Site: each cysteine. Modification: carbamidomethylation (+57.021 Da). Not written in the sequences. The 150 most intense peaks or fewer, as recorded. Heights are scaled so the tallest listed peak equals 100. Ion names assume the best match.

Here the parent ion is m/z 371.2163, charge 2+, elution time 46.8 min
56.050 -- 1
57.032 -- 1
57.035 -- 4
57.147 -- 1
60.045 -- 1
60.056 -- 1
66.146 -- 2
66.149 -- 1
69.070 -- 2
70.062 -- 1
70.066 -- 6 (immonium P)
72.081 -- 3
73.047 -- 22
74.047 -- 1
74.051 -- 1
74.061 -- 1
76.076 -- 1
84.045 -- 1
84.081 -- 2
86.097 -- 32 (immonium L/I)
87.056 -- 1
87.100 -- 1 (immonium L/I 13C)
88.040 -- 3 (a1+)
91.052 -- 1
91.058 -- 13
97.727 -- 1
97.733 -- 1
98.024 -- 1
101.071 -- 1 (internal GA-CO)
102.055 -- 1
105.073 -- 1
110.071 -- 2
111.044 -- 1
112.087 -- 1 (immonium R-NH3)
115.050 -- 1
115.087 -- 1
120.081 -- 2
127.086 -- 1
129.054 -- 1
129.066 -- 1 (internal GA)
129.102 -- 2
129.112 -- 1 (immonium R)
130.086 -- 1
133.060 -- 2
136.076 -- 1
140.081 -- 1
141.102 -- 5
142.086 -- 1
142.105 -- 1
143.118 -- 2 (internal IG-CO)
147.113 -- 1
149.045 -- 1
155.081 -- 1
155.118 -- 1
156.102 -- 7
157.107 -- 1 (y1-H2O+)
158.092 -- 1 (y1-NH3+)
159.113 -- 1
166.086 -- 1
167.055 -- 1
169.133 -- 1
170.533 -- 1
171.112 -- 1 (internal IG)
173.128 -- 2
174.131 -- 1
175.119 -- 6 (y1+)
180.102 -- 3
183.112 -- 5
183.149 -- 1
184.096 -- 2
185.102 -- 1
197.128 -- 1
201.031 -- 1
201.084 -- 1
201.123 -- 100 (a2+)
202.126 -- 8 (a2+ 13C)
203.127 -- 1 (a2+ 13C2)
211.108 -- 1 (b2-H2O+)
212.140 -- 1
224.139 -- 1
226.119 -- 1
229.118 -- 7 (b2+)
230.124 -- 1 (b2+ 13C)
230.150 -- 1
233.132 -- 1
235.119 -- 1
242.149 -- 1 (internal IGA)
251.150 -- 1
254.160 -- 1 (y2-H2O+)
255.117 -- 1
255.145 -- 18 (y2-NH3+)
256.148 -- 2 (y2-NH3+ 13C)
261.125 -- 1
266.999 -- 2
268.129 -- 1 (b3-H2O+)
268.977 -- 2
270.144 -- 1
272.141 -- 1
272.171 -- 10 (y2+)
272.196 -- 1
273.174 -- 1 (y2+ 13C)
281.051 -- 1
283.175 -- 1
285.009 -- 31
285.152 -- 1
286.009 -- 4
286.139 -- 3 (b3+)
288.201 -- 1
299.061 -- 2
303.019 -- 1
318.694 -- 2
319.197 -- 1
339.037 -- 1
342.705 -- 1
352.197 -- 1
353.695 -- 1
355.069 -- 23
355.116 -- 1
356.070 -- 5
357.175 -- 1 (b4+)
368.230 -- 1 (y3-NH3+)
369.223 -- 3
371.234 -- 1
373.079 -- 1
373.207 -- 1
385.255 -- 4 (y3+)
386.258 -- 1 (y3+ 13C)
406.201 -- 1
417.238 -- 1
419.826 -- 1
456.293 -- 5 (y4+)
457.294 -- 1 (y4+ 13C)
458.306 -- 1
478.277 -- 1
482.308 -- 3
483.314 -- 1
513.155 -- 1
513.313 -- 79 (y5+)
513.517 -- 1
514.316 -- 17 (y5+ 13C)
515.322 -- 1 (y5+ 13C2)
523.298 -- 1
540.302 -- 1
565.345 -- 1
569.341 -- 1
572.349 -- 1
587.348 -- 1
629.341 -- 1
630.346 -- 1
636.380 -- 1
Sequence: DIGAIPR (very high)
Organism: Mus musculus
Observed mass: 740.418 Da
Order not fixed by the main ion series: D1-I2

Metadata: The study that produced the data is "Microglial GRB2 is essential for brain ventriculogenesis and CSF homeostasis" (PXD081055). The sample was prepared from Mus musculus. Experimental condition: material: whole brain; genotype: wild type (Grb2 fl/fl control). The proteins underwent trypsin digestion. Fragmentation: HCD; instrument: Q Exactive Plus.